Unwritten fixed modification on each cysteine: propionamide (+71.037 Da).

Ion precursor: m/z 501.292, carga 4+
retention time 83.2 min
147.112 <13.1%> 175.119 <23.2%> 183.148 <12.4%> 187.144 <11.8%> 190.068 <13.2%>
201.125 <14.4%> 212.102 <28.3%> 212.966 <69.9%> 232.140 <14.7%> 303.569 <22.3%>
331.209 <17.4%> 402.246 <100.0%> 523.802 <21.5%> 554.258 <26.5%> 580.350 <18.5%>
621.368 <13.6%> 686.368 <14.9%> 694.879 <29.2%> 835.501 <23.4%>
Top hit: TIKHELLPNLNDLVAVGR
Confidence: 90%
Molecular formula: C89H152N26O26 | Theoretical neutral mass: 2001.1371 Da | Cleavages seen: 8 of 17 | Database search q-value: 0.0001 | Protein's organism: Bos taurus | Order not fixed by the main ion series: T1-L7, P8-N9, N11-D12, L13-V14
Annotated peaks: y4 402.246 | b12^2+ 694.879 | internal PN 212.102 | internal PNLND 554.258 | b7 835.501 | y1 175.119 | b9^2+ 523.802 | b10^2+ 580.350 | y3 331.209 | b12-NH3^2+ 686.368 | y2 232.140 | a2 187.144

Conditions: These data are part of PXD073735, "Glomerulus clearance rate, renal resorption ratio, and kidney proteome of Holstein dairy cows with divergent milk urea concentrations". The sample derives from Bos taurus. The protein sample was treated with trypsin for digestion. Mass spectrometer used: Q Exactive HF.